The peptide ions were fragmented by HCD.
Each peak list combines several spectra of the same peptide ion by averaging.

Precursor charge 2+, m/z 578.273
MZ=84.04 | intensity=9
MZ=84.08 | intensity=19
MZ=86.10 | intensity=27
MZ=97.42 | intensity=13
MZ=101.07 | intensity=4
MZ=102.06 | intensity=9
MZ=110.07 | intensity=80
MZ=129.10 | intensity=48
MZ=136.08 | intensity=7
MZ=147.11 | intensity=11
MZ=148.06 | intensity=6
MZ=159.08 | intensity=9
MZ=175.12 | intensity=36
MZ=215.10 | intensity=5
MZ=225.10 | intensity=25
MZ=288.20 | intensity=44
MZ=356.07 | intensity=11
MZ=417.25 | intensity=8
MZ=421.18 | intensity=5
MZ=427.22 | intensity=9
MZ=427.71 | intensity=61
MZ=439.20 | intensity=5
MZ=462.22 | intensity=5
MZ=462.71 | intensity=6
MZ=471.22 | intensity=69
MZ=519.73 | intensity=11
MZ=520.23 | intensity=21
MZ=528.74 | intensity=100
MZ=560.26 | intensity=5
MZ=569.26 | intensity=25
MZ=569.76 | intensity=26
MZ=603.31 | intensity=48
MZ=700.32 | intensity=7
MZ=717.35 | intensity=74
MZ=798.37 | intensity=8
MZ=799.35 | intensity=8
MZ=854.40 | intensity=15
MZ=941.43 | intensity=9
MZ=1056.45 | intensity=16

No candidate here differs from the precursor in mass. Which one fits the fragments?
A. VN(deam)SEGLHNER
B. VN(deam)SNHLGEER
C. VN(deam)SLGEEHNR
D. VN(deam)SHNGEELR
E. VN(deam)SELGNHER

D, namely VN(deam)SHNGEELR. b and y ions matched in the spectrum: 8 for A, 9 for B, 8 for C, 11 for D and 8 for E.

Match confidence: 99%
Annotation: 175.12 (y1); 288.20 (y2); 417.25 (y3); 603.31 (y5); 717.35 (y6); 854.40 (y7); 427.71 (y7++); 471.22 (y8++); 528.74 (y9++); 215.10 (b2); 439.20 (b4); 700.32 (y6-NH3); 462.22 (y8-H2O++); 462.71 (y8-NH3++); 519.73 (y9-H2O++); 520.23 (y9-NH3++); 421.18 (b4-H2O); 569.26 (precursor-H2O++); 569.76 (precursor-NH3++); 225.10 (int. SH); 84.04 (Imm-E-H2O); 86.10 (Imm-L/I); 102.06 (Imm-E); 110.07 (Imm-H)